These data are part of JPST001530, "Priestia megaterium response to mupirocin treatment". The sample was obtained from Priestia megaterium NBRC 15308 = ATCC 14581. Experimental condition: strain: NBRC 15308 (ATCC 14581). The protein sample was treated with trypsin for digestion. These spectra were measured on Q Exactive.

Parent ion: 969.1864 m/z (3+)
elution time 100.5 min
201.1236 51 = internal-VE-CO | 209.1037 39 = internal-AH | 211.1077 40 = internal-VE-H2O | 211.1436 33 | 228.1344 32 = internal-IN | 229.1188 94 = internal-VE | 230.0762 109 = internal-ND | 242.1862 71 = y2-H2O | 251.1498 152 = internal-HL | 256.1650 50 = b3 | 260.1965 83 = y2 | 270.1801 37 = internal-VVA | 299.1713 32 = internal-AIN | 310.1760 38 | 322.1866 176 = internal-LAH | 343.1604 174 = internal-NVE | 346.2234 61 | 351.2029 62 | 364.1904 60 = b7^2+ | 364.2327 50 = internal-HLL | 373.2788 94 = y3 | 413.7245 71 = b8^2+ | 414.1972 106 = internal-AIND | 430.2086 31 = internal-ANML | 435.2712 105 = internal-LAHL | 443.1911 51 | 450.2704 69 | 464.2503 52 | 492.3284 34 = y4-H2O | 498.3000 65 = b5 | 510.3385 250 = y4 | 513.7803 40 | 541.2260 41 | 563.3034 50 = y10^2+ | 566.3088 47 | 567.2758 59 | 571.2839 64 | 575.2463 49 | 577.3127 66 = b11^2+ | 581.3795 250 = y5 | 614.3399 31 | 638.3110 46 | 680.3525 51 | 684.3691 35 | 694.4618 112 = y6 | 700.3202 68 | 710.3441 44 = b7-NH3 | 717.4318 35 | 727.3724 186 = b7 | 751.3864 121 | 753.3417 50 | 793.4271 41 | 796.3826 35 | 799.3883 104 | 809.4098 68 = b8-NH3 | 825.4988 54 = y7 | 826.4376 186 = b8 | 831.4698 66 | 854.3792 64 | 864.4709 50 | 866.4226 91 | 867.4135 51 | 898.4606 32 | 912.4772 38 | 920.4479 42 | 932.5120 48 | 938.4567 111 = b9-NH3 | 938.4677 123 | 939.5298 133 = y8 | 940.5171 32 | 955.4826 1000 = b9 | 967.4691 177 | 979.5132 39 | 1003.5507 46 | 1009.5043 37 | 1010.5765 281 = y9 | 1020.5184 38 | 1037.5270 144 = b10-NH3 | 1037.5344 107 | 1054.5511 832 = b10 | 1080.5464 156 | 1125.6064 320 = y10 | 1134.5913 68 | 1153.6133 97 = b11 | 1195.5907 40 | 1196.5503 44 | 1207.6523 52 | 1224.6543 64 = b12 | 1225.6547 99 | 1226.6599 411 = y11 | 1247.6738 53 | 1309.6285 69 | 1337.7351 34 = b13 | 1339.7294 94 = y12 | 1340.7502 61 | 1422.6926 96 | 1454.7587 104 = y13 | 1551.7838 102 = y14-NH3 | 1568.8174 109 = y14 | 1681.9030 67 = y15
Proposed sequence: AALKNDNVEVVAINDLTDANMLAHLLK - 99%
Formula: C126H213N35O41S | Monoisotopic mass: 2904.5379 Da | Backbone bonds with an ion: 21 of 26 | Organism: Priestia megaterium | Precursor neutral mass: 2904.537 Da | Stretches of unproven order: A1-L3, K4-N5, D6-N7, L26-K27
Further peaks fit a co-eluting peptide: TFSADAVIMATGGPGIVFGK [z=2] - 351.2029 y3 | 450.2704 y4 | 717.4318 y7 | 831.4698 y9 | 932.5120 y10 | 1003.5507 y11 | 1134.5913 y12 | 1247.6738 y13